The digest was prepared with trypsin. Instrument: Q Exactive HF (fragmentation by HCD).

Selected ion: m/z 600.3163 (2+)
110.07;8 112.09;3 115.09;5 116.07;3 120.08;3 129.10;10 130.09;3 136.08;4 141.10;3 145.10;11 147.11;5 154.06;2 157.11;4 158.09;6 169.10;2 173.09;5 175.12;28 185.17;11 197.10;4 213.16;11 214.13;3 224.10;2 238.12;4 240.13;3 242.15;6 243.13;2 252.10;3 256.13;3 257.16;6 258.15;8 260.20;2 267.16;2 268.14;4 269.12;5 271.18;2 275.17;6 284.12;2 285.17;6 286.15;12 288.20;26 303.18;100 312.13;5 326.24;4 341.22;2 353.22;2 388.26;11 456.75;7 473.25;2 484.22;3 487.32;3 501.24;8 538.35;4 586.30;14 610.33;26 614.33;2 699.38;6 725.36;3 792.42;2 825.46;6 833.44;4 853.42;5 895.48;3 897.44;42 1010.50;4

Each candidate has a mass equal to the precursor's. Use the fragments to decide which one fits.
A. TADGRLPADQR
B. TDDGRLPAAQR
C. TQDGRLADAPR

Select A (TADGRLPADQR).

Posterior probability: 90%
Fragment ions: y2 (303.18), b9 (897.44), y1 (175.12), y5 (586.30), y2-NH3 (286.15), a2 (145.10), b5 (501.24), y8^2 (456.75), y2-H2O (285.17), y1-NH3 (158.09), y6 (699.38), b2 (173.09), y1-H2O (157.11), y9-NH3 (1010.50), internal PA-CO (141.10), immonium R-NH3 (112.09), b5-NH3 (484.22), internal GR (214.13), y8-NH3 (895.48), internal PAD (284.12), b6 (614.33), internal PA (169.10), a5 (473.25)